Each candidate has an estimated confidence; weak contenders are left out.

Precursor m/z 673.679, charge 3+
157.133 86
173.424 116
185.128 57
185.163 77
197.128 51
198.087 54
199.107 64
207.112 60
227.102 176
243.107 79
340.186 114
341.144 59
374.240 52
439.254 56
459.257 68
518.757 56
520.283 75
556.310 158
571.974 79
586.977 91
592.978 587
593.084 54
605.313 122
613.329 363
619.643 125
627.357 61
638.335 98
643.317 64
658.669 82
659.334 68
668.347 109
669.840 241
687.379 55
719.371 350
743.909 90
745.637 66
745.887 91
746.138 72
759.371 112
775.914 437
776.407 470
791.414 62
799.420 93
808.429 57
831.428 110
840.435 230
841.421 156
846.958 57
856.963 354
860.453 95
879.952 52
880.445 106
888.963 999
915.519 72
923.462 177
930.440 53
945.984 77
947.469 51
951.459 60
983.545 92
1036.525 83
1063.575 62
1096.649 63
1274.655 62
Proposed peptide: GANPELVEM(ox)FNKGLENIK [0.99]
Modifications: oxidation on M9
Theoretical neutral mass: 2018.0143 Da
Intensity explained: 48%
Bond coverage: 9 of 17
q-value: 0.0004
From protein: Transporter substrate-binding domain-containing protein (WMQ36_16175, A0ABV1D9S9)
Protein's organism: Enterocloster hominis
Observed mass: 2018.015 Da
Stretches of unproven order: G1-A2, M9-F10, N11-E15, N16-K18
Fragment matches: {"y15^2": 888.963, "y15^3": 592.978, "y13^2": 775.914, "y15-64^2": 856.963, "y12^2": 719.371, "y11^2": 669.840, "y14^2": 840.435, "y10^2": 605.313, "int. PEL": 340.186, "y14-18^2": 831.428, "y15-17^2": 880.445, "b3": 243.107, "y16^2": 945.984, "y8": 915.519, "int. NPE": 341.144, "int. PELV": 439.254, "y3": 374.240, "y15-18^2": 879.952}

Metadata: Sample details: material: cell lysate; treatment: vehicle (DMSO); time: 4 h. Enzyme: trypsin. For these measurements the instrument was Orbitrap Fusion.